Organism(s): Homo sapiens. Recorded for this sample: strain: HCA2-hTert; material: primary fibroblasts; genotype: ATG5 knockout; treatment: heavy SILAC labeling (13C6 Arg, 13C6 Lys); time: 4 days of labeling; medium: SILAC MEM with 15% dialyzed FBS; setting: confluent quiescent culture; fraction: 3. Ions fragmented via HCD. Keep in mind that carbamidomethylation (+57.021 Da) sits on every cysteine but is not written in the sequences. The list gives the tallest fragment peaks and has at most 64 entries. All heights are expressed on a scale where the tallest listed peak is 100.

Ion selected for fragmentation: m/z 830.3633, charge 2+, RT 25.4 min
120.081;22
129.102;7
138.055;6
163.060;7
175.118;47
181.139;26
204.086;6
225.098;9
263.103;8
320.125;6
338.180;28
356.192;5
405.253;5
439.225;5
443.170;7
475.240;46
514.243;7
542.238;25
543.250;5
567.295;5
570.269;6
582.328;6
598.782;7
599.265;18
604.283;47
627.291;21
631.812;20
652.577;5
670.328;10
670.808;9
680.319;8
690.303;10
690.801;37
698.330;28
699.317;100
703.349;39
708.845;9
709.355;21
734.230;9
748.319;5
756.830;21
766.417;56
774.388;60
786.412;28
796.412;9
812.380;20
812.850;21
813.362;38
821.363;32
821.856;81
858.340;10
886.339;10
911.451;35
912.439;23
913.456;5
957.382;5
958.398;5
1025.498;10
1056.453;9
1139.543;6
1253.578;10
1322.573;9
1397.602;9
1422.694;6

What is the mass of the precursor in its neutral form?
By the relation M = (m/z − 1.00728) × 2, M is 1658.712 Da.

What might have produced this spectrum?
FDGSGGNNHAVEHYR
Confidence: 99%

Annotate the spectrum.
- imm(F), 120.081
- y1+, 175.118
- b2+, 263.103
- b3+, 320.125
- y2+, 338.180
- y3+, 475.240
- y9++, 570.269
- y10++, 598.782
- y4+, 604.283
- y11++, 627.291
- y12++, 670.808
- y13-H2O++, 690.303
- y13-NH3++, 690.801
- y13++, 699.317
- y5+, 703.349
- y14-NH3++, 748.319
- y14++, 756.830
- y6+, 774.388
- parent-H2O++, 821.363
- parent-NH3++, 821.856
- b9+, 886.339
- y7+, 911.451
- b10+, 957.382
- y8+, 1025.498
- b11+, 1056.453
- y9+, 1139.543
- y11+, 1253.578
- b13+, 1322.573

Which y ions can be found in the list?
y1, y2, y3, y4, y5, y6, y7, y8, y9, y10, y11, y12, y13 and y14.